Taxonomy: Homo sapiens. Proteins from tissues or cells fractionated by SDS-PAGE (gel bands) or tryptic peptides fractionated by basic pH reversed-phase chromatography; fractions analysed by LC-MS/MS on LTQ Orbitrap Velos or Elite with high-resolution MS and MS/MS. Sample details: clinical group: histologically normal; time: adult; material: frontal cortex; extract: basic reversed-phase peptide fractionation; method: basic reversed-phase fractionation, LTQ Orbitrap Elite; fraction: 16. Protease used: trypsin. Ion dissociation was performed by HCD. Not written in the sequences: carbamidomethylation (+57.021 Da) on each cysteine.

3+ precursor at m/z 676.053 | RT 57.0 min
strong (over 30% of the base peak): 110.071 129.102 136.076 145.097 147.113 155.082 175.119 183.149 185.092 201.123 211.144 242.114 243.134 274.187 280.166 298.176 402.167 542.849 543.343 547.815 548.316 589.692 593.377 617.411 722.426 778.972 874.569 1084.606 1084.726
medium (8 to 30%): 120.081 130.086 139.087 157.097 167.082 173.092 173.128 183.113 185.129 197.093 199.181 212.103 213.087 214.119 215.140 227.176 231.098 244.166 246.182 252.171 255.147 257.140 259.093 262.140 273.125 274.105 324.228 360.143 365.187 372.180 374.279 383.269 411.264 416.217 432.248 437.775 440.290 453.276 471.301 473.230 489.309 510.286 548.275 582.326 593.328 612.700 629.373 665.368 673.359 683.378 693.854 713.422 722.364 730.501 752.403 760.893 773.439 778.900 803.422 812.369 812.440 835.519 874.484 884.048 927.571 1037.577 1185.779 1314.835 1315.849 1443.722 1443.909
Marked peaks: y10^2 at 542.849 | y1-H2O at 129.102 | b2-H2O at 155.082 | b3-H2O at 242.114 | y11^2 at 593.377 | y1 at 147.113 | a2 at 145.097 | y5 at 617.411 | b2 at 173.092 | y4 at 489.309 | y2 at 246.182 | y3 at 374.279 | y1-NH3 at 130.086 | y8^2 at 437.775 | y4-H2O at 471.301 | y6 at 730.501
Putative peptide: ATSPLIEETPIGSIKDKVK [90%]
PTMs: none; Molecular formula: C90H156N22O30; From protein: Ankyrin-2 (ANK2, Q01484); Residues the ladder does not order: A1-T2, S3-E8, P10-I11, G12-S13